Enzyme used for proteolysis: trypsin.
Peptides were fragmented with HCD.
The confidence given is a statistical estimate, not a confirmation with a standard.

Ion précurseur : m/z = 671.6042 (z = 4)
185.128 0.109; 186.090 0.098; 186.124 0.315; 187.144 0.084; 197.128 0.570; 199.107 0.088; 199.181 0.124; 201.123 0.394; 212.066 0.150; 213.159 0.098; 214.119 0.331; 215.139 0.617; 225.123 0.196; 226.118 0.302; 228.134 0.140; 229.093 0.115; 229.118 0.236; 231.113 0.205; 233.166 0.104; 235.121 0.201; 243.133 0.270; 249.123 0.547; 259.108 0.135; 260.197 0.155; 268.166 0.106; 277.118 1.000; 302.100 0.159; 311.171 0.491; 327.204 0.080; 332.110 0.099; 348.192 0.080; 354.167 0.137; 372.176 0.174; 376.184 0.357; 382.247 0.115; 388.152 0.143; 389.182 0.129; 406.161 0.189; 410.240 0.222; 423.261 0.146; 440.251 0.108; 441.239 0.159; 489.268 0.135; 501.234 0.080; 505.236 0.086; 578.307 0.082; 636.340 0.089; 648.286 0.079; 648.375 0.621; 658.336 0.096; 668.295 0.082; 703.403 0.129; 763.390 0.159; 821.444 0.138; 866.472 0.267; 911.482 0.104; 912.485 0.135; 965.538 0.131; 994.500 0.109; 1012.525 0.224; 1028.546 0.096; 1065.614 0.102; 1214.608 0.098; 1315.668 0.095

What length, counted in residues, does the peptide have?
23 residues in total.

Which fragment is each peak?
215.139 = a2; 225.123 = b2-H2O; 243.133 = b2; 260.197 = y2; 311.171 = int PVN; 327.204 = int NVL; 354.167 = b3-H2O; 372.176 = b3; 376.184 = int FEV; 388.152 = int EFE-H2O; 389.182 = int PQY; 406.161 = int EFE; 410.240 = int VPVN; 423.261 = y3; 501.234 = b4-H2O; 648.286 = b5; 648.375 = y5; 658.336 = y11++; 763.390 = y6; 821.444 = y14++; 1028.546 = y8; 1214.608 = y10; 1315.668 = y11

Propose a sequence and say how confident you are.
EIEFEVVPVNVLTGEHKDPQYLK (99%)

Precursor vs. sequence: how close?
The theoretical value, m/z 671.6049, yields a relative error of -1.0 ppm.

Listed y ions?
y2, y3, y5, y6, y8, y10, y11 and y14.